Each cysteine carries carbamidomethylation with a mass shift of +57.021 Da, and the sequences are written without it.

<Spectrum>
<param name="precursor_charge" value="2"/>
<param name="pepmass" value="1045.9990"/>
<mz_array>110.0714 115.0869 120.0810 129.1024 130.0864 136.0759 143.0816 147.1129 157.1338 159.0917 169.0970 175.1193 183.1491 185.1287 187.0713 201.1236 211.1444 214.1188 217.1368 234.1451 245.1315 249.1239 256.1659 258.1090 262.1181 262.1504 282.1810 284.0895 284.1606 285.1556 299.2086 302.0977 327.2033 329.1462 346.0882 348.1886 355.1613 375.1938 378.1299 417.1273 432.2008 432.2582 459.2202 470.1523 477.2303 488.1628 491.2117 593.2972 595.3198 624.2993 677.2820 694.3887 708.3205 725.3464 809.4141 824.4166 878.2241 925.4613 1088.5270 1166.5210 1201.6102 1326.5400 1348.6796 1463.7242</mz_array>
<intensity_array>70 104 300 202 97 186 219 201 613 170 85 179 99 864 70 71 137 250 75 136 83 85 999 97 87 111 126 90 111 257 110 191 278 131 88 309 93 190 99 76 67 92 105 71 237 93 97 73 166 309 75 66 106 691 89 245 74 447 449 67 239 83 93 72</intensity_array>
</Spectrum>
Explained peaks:
| m/z | ion |
|---|---|
| 147.1129 | y1 +K |
| 234.1451 | y2 +S |
| 348.1886 | y3 +N |
| 477.2303 | y4 +E |
| 624.2993 | y5 +F |
| 725.3464 | y6 +T |
| 824.4166 | y7 +V |
| 925.4613 | y8 +T |
| 1088.5270 | y9 +Y |
| 1201.6102 | y10 +L |
| 1348.6796 | y11 +F |
| 185.1287 | b2 +AI |
| 256.1659 | b3 +A |
| 327.2033 | b4 +A |
| 129.1024 | y1-H2O |
| 130.0864 | y1-NH3 |
| 459.2202 | y4-H2O |
| 708.3205 | y6-NH3 |
| 157.1338 | a2 |
| 299.2086 | a4 |
| 115.0869 | int AA-CO |
| 143.0816 | int AA |
| 187.0713 | int AD |
| 201.1236 | int TV |
| 214.1188 | int AAA |
| 249.1239 | int TF |
| 258.1090 | int AAD |
| 302.0977 | int ADD |
| 329.1462 | int AAAD |
| 346.0882 | int DDD |
| 378.1299 | int DDF |
| 417.1273 | int ADDD |
| 491.2117 | int DDFL |
| 120.0810 | Imm-F |
| 136.0759 | Imm-Y |
Ranked matches:
1. AIAAADDDFLYTVTFENSK (firm, 99%)
Chemical formula: C94H139N21O33
Mass error: -0.5 ppm
Neutral mass: 2089.983 Da
Order not shown by the fragments: A1-I2, A5-D8

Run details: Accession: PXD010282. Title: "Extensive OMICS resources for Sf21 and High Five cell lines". Species listed for the study: Spodoptera frugiperda and Trichoplusia ni. Sample details: strain: Sf21; material: cells; extract: tryptic peptides, high pH reversed-phase prefractionated; method: MaxQuant Andromeda peak list, HCD FTMS. For digestion, trypsin was used. Fragment m/z values are singly charged equivalents where a charge could be assigned, and as recorded otherwise.